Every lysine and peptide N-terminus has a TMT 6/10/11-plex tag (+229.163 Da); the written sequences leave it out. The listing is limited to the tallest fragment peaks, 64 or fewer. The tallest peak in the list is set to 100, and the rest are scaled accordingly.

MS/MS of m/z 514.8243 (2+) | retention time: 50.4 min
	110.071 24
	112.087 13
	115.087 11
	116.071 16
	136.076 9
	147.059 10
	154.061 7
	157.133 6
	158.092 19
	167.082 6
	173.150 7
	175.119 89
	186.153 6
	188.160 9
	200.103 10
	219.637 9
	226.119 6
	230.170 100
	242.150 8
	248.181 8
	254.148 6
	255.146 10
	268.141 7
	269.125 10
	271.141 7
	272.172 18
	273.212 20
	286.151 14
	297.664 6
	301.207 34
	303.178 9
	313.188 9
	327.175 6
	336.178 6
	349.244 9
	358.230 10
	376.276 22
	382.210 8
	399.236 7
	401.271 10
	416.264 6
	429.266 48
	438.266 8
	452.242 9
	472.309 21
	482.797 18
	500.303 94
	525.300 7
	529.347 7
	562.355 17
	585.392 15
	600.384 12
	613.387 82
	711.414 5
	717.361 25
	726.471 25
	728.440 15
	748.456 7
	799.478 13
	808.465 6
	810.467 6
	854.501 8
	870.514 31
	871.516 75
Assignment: AQALLQR
Est. probability: 0.99
Mods: only the fixed ones; Chemical formula: C42[13C]4H82N13[15N]O12; Theoretical neutral mass: 1027.6341 Da; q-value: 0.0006; Organism: Homo sapiens; Precursor neutral mass: 1027.634 Da; Order not shown by the fragments: none
Ion assignments: 230.170 -> cleaved tag, 500.303 -> b3, 175.119 -> y1, 613.387 -> b4, 429.266 -> b2, 301.207 -> b1, 726.471 -> b5, 472.309 -> a3, 273.212 -> a1, 158.092 -> y1-NH3, 585.392 -> a4, 728.440 -> y6, 286.151 -> y2-NH3, 112.087 -> immonium R-NH3, 600.384 -> y5, 401.271 -> a2, 200.103 -> internal-QA, 313.188 -> internal-QAL, 303.178 -> y2, 242.150 -> internal-LQ, 529.347 -> y4, 399.236 -> y3-NH3, 416.264 -> y3, 711.414 -> y6-NH3

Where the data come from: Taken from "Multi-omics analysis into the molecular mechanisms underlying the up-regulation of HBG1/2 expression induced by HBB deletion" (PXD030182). This one is from Homo sapiens. Recorded for this sample: strain: HUDEP2; material: cells; mixed conditions: wild type and HBB knockout. Digestion: trypsin. Peptides were fragmented with HCD and the spectra were recorded on LTQ Orbitrap.